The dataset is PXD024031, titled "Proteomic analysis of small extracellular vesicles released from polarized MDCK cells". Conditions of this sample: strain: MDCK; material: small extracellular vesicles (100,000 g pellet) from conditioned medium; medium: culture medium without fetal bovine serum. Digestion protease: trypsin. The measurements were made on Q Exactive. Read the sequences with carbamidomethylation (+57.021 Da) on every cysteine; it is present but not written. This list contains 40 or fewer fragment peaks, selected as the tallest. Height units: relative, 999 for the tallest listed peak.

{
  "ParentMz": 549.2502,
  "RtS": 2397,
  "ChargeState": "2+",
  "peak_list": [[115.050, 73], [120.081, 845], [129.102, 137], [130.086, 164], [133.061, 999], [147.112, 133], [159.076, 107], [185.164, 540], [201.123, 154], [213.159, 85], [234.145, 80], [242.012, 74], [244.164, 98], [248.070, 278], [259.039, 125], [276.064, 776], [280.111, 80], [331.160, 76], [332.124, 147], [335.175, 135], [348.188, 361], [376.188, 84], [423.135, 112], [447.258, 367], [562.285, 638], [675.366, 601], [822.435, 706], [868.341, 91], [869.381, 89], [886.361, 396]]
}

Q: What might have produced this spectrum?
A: DCFIDVNSK
Est. probability: 0.99

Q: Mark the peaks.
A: 120.081 -> imm(F), 129.102 -> y1-H2O, 130.086 -> y1-NH3, 147.112 -> y1, 234.145 -> y2, 248.070 -> a2, 276.064 -> b2, 331.160 -> y3-NH3, 348.188 -> y3, 376.188 -> FID internal, 423.135 -> b3, 447.258 -> y4, 562.285 -> y5, 675.366 -> y6, 822.435 -> y7

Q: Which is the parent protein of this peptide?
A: ADAM metallopeptidase domain 9 (ADAM9, A0A8C0N948), residues 557 to 565.

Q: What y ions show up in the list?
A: y1, y2, y3, y4, y5, y6 and y7.

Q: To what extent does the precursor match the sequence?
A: Compared with the calculated m/z (549.2502), the error amounts to -0.1 ppm.